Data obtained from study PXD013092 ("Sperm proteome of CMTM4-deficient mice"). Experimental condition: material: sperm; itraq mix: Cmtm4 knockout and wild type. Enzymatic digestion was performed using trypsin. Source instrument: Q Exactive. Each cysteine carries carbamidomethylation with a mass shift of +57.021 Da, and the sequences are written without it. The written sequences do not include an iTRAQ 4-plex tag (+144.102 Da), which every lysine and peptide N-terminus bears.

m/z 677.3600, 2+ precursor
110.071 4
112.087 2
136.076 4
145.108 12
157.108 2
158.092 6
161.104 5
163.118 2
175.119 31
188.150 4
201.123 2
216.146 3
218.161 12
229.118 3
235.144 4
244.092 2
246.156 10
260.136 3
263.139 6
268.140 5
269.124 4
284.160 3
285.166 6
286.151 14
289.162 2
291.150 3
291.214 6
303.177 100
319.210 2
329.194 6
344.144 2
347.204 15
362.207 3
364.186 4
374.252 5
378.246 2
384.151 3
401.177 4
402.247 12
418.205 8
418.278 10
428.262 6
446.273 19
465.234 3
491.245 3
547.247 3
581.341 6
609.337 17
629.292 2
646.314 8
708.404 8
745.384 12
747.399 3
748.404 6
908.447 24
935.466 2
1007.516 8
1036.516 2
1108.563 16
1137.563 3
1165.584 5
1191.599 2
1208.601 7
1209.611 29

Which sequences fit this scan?
TTVYVVEDQR (prob. 99%)

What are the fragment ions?
imm. R-NH3 112.087, imm. Y 136.076, whole tag 145.108, y1-H2O 157.108, y1-NH3 158.092, y1 175.119, internal TV 201.123, a1 218.161, internal VE 229.118, internal VY-CO 235.144, internal DQ 244.092, b1 246.156, internal VY 263.139, y2-H2O 285.166, y2-NH3 286.151, y2 303.177, a2 319.210, b2-H2O 329.194, internal VED 344.144, b2 347.204, internal VYV 362.207, y6-H2O++ 364.186, y3-NH3 401.177, y3 418.205, a3 418.278, b3-H2O 428.262, b3 446.273, y4 547.247, a4 581.341, b4 609.337, y5-NH3 629.292, y5 646.314, b5 708.404, y6 745.384, y7 908.447, y8 1007.516, y9 1108.563

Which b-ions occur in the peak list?
b1, b2, b3, b4 and b5.

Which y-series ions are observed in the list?
y1, y2, y3, y4, y5, y6, y7, y8 and y9.

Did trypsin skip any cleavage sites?
Missed cleavages: none.

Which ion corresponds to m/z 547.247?
m/z 547.247, ion y4, the last 4 residues (EDQR), charge 1+.